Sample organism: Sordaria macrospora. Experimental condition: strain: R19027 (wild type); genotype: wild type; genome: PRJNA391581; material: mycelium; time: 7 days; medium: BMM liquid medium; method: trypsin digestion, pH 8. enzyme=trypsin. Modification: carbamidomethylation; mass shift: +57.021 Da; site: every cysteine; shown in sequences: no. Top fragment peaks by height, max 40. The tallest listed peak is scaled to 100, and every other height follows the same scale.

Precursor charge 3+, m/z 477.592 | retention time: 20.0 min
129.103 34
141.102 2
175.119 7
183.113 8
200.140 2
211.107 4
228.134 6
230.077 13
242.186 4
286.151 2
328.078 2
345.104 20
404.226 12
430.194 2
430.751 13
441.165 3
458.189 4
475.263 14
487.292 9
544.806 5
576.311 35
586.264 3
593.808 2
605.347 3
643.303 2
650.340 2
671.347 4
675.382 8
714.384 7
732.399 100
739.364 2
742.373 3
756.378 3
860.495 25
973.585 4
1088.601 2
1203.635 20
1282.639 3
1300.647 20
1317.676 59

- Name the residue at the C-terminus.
  Arginine, R.

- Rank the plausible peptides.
  INDDLKGVTATQR
Probability: 99%

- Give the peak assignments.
  y7 (732.40) | y12 (1317.68) | y5 (576.31) | y8 (860.50) | y12-NH3 (1300.65) | y11 (1203.64) | NDD internal (345.10) | y4 (475.26) | ND internal (230.08) | y8++ (430.75) | y3 (404.23) | y9++ (487.29) | y6 (675.38) | y1 (175.12) | y7-H2O (714.38) | b2 (228.13) | y10++ (544.81) | y9 (973.59) | b4 (458.19) | b2-NH3 (211.11) | LK internal (242.19) | b4-NH3 (441.17) | b7-NH3 (739.36) | a2 (200.14) | y12-H2O++ (650.34) | y10 (1088.60) | a4 (430.19) | y11-NH3++ (593.81) | y2-NH3 (286.15)

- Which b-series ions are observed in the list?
  b2 and b4.

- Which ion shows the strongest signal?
  The ion y7 gives the peak at m/z 732.399; it corresponds to the last 7 residues (GVTATQR), charge 1+.

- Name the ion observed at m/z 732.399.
  The ion y7 accounts for m/z 732.399: the last 7 residues (GVTATQR), charge 1+.

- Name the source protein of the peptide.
  GID complex catalytic subunit 2 (SMACR_01585, A0A8S9A0R7), residues 73 to 85.